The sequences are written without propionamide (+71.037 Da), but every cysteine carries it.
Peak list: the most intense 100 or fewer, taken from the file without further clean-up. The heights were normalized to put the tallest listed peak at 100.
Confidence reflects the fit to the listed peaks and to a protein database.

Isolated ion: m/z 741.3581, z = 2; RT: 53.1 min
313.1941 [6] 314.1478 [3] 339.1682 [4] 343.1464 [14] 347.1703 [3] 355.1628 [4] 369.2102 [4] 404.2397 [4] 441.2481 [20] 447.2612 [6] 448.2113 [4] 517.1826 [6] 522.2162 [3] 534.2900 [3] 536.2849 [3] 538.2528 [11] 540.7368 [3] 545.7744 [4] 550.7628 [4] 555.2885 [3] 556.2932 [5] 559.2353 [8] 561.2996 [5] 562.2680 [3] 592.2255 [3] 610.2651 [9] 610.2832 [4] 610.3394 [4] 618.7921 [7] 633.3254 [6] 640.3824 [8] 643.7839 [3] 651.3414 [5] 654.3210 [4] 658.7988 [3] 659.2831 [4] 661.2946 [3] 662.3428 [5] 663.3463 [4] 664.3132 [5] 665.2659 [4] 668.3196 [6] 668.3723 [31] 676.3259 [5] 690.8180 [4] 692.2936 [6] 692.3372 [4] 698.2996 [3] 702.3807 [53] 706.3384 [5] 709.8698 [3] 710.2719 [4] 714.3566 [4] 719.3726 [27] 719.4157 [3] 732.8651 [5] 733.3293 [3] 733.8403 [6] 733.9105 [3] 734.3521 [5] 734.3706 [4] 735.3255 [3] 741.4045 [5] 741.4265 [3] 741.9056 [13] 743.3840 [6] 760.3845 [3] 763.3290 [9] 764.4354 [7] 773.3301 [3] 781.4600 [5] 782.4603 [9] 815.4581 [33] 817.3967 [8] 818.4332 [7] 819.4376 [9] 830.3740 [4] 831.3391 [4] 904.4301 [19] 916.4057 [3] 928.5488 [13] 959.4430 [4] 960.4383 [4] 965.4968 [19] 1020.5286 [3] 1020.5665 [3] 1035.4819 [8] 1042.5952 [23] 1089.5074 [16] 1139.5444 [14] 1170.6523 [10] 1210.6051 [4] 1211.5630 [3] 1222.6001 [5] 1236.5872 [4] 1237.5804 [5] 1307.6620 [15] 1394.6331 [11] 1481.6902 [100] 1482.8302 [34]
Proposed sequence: CPACFVGTITGDR
Confidence in the match: 0.99
Mass error: +14.4 ppm; Intensity explained: 29%; Cleavages seen: 10 of 12; Organism: Homo sapiens; Residues the ladder does not order: G11-R13
Fragment assignments:
  343.1464 b3
  347.1703 y3
  448.2113 y4
  517.1826 b4
  561.2996 y5
  654.3210 y12^2
  662.3428 y6
  663.3463 y6 M+1
  719.3726 y7
  735.3255 a6
  763.3290 b6
  818.4332 y8
  965.4968 y9
  1139.5444 y10
  1210.6051 y11
  1307.6620 y12
  1481.6902 p

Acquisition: The biological source of the sample is Homo sapiens. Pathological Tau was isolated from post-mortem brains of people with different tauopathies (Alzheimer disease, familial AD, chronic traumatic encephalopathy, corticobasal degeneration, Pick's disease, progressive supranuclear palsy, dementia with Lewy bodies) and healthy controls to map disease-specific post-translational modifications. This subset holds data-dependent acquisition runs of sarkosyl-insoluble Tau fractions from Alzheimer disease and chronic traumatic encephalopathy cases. Sample conditions: material: cerebral cortex; clinical group: chronic traumatic encephalopathy; extract: sarkosyl-insoluble fraction. Digestion protease: trypsin. These spectra were measured on timsTOF Pro.